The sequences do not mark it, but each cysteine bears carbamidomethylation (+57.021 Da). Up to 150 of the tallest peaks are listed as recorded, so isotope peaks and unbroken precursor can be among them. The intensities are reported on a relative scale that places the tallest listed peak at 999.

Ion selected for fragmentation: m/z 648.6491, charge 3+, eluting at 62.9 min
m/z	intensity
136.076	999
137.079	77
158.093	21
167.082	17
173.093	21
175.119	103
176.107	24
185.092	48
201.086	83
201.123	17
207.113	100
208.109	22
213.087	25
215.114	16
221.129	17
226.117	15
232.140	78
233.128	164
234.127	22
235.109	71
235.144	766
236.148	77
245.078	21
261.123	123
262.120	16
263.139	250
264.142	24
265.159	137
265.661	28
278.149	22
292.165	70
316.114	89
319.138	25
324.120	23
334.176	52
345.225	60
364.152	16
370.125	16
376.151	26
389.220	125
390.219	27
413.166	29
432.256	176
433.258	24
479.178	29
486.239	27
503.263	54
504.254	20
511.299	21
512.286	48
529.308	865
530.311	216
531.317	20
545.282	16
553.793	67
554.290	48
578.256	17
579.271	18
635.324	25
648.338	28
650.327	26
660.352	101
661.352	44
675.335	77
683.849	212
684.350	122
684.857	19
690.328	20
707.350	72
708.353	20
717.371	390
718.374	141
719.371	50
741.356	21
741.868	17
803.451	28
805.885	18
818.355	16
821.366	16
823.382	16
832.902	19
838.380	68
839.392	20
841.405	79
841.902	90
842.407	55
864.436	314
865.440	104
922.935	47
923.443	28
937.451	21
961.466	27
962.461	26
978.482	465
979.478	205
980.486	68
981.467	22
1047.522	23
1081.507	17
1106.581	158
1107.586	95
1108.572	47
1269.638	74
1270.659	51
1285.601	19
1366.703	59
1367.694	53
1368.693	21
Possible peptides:
1. VYAEDPYKNFGMPSIGR (99%)
Modifications: none | Cleavages seen: 16 of 16 | Protein: Propionyl-CoA carboxylase alpha chain, mitochondrial (DPMN_138067, A0A9D4JEA1) | Protein positions: 371-387 | Species: Dreissena polymorpha | Observed mass: 1942.925 Da | Stretches of unproven order: none
Peak annotations:
imm(Y) 136.08
imm(Y) isotope 137.08
y(1)-NH3 158.09
int. PS-H2O 167.08
int. AE-CO 173.09
y(1) 175.12
int. PS 185.09
int. AE 201.09
int. SI 201.12
int. YA-CO 207.11
int. DP 213.09
y(2)-NH3 215.11
y(2) 232.14
int. PY-CO 233.13
int. YA 235.11
a(2) 235.14
a(2) isotope 236.15
int. ED 245.08
int. PY 261.12
int. NF 262.12
b(2) 263.14
b(2) isotope 264.14
y(5)^2 265.16
y(5)^2 isotope 265.66
int. YK 292.17
int. AED 316.11
int. NFG 319.14
b(3) 334.18
y(3) 345.23
int. YAE 364.15
int. DPY 376.15
int. PYK 389.22
int. AEDP 413.17
y(4) 432.26
y(4) isotope 433.26
int. YAED 479.18
int. PYKN 503.26
y(5)-H2O 511.30
y(5)-NH3 512.29
y(5) 529.31
y(5) isotope 530.31
y(5) 2nd isotope 531.32
y(10)-NH3^2 545.28
y(10)^2 553.79
y(10)^2 isotope 554.29
y(11)^2 635.32
int. PYKNF 650.33
y(6) 660.35
y(6) isotope 661.35
y(12)-NH3^2 675.34
y(12)^2 683.85
y(12)^2 isotope 684.35
y(12)^2 2nd isotope 684.86
int. PYKNFG 707.35
int. PYKNFG isotope 708.35
y(7) 717.37
y(7) isotope 718.37
y(7) 2nd isotope 719.37
y(13)^2 741.36
y(14)^2 805.89
y(15)^2 841.41
y(15)^2 isotope 841.90
y(15)^2 2nd isotope 842.41
y(8) 864.44
y(8) isotope 865.44
y(16)^2 922.94
y(16)^2 isotope 923.44
y(9)-NH3 961.47
y(9)-NH3 isotope 962.46
y(9) 978.48
y(9) isotope 979.48
y(9) 2nd isotope 980.49
y(10) 1106.58
y(10) isotope 1107.59
y(11) 1269.64
y(12) 1366.70

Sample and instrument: The sample originates from Dreissena polymorpha. Enzymatic digestion was performed using trypsin. Mass spectrometer: Q Exactive.